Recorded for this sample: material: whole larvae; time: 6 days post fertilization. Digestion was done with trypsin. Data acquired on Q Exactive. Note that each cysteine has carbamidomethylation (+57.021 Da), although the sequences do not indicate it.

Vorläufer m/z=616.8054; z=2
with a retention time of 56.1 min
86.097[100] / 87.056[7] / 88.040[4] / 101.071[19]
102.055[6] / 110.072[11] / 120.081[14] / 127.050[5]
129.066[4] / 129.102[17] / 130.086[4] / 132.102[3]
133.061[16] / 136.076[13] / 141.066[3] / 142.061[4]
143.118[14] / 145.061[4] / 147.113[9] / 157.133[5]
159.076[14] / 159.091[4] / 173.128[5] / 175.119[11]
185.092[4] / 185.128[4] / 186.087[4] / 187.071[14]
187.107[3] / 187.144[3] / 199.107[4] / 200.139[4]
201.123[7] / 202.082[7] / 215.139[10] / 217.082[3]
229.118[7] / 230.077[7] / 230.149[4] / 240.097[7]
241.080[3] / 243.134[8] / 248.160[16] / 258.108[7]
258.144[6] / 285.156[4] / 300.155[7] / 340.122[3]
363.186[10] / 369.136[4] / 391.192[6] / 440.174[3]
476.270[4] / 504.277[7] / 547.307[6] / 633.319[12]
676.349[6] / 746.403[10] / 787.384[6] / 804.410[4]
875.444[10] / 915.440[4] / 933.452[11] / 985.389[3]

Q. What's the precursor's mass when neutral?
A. By the relation M = (m/z − 1.00728) × 2, M is 1231.596 Da.

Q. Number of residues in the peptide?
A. Residues: 11.

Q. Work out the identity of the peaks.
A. 147.113 y1+ +K, 248.160 y2+ +T, 363.186 y3+ +D, 476.270 y4+ +I, 547.307 y5+ +A, 676.349 y6+ +E, 804.410 y7+ +Q, 933.452 y8+ +E, 187.071 b2+ +DA, 300.155 b3+ +I, 129.102 y1-H2O+, 130.086 y1-NH3+, 230.149 y2-H2O+, 787.384 y7-NH3+, 915.440 y8-H2O+, 88.040 a1+, 159.076 a2+, 157.133 AI-CO internal, 185.128 AI internal, 201.123 ID-CO internal, 215.139 IE-CO internal, 217.082 DT internal, 229.118 ID internal, 240.097 EQ-H2O internal, 243.134 IE internal, 258.108 EQ internal, 86.097 L/I immonium, 101.071 Q immonium, 102.055 E immonium

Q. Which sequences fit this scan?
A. DAIEQEAIDTK
Confidence: 99%

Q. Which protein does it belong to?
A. chitinase (chia.1, Q7ZVF1), residues 165 to 175.

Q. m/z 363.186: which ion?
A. m/z 363.186, ion y3+, the last 3 residues (DTK), charge 1+.

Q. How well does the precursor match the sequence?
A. The computed m/z is 616.8039; the error is therefore +2.5 ppm.

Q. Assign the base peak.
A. Identity of m/z 86.097: L/I immonium - the immonium ion of leucine or isoleucine.